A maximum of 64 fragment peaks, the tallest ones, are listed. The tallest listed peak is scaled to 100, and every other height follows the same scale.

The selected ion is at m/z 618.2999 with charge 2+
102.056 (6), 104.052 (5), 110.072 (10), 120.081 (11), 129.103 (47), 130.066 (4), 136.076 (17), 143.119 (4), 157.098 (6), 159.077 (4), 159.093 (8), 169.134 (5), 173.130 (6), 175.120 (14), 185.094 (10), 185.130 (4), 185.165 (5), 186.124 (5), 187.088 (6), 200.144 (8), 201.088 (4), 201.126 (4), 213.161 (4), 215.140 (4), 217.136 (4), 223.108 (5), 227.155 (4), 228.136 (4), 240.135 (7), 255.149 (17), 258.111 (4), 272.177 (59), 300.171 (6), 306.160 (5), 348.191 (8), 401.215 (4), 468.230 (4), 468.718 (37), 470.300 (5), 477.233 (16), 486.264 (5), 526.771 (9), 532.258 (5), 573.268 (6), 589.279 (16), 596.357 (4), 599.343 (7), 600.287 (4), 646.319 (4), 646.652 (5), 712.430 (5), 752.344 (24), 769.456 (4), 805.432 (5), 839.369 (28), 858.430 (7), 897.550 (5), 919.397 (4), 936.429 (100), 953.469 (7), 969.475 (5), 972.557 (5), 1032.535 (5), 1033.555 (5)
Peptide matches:
1. WIPSYGPEMR (near certain, 99%)
Explained intensity: 53%
Residues whose order the peaks leave open: W1-I2, P7-E8
Labelled peaks: immonium E = 102.056 | immonium M = 104.052 | immonium Y = 136.076 | int. PS-CO = 157.098 | immonium W = 159.093 | y1+ = 175.120 | int. PS = 185.094 | a2+ = 272.177 | b2+ = 300.171 | y2+ = 306.160 | y8++ = 468.718 | y4+ = 532.258 | y5+ = 589.279 | y6+ = 752.344 | y7+ = 839.369 | y8-NH3+ = 919.397 | y8+ = 936.429

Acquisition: Biological source: Desulfofundulus sp. TPOSR. Sample conditions: strain: TPOSR (DSM 110707); genome: GCF_011393055.1; material: cells; treatment: lactate (20 mM) as electron donor; time: mid-exponential phase. Digested with trypsin. Spectra were recorded on Orbitrap Exploris 480 using HCD fragmentation.